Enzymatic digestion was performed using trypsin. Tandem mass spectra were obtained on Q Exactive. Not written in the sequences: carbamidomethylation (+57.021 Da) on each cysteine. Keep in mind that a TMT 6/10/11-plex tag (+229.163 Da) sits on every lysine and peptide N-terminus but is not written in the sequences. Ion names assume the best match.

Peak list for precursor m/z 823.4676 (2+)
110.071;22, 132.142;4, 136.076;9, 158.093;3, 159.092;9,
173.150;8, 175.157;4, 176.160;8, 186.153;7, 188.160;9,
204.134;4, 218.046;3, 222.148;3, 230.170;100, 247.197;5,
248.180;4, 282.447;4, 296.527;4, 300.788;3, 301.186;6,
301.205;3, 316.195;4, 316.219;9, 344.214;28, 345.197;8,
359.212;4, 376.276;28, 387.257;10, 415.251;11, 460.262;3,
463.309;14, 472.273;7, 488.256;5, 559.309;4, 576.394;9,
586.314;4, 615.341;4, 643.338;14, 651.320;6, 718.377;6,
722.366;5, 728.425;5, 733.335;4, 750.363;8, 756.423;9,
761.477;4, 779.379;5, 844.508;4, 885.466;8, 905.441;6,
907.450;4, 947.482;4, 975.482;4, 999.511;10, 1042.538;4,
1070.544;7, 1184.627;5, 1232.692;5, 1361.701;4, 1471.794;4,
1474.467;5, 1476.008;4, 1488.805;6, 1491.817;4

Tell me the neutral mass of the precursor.
Computed: 1644.921 Da. Method: (m/z − 1.00728) × 2.

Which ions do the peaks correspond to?
230.170 = tag ion | 316.219 = a1 | 344.214 = b1 | 376.276 = y1 | 387.257 = a2 | 415.251 = b2 | 463.309 = y2 | 472.273 = b3 | 576.394 = y3 | 586.314 = b5 | 615.341 = a6 | 643.338 = b6 | 728.425 = a7 | 756.423 = b7 | 761.477 = y5 | 885.466 = b8 | 999.511 = b9 | 1070.544 = b10

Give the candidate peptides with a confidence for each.
NAGGGGLENALSK (very high, 99%)

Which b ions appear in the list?
b1, b2, b3, b5, b6, b7, b8, b9 and b10.

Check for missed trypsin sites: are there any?
Zero.